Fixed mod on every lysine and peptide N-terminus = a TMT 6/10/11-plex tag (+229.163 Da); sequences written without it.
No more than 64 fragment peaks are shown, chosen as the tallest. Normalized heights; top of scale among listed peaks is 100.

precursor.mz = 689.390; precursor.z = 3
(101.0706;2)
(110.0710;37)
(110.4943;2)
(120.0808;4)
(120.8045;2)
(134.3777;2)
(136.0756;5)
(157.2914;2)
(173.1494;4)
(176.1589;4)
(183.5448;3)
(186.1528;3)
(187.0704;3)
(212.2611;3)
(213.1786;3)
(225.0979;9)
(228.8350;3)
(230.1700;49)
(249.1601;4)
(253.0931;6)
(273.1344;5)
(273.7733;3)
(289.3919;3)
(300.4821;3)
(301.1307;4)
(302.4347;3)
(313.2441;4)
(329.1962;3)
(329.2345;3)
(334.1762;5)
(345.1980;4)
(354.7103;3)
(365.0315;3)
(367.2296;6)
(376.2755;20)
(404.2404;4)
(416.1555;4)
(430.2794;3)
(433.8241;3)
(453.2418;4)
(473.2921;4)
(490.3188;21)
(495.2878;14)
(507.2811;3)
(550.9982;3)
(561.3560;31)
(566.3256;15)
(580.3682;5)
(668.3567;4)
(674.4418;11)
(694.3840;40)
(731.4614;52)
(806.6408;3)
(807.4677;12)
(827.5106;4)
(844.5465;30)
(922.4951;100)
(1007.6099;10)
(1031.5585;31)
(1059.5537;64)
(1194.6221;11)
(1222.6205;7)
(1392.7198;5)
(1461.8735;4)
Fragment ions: {"101.0706": "immonium Q", "110.0710": "immonium H", "136.0756": "immonium Y", "225.0979": "DH-CO internal", "230.1700": "intact tag", "253.0931": "DH internal", "273.1344": "HY-CO internal", "301.1307": "HY internal", "334.1762": "YLG internal", "367.2296": "b1", "376.2755": "y1", "404.2404": "b5^2", "416.1555": "DHY internal", "453.2418": "b6-NH3^2", "473.2921": "y2-NH3", "490.3188": "y2", "495.2878": "b2", "561.3560": "y3", "566.3256": "b3", "668.3567": "b9^2", "674.4418": "y4", "694.3840": "b4", "731.4614": "y5", "807.4677": "b5", "844.5465": "y6", "922.4951": "b6", "1007.6099": "y7", "1031.5585": "a7", "1059.5537": "b7", "1194.6221": "a8", "1222.6205": "b8", "1392.7198": "b10"}
Match: HQAQIDHYLGLANK, 99%
PTMs: only the fixed ones
Bond coverage: 13 of 13
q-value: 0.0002

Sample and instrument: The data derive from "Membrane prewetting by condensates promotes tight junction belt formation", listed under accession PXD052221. Sample species: Canis lupus familiaris. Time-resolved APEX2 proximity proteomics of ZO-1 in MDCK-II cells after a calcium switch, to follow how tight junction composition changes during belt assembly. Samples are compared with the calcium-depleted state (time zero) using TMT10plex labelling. Sample conditions: strain: MDCK-II. Enzyme: trypsin. MS used: Orbitrap Fusion Lumos.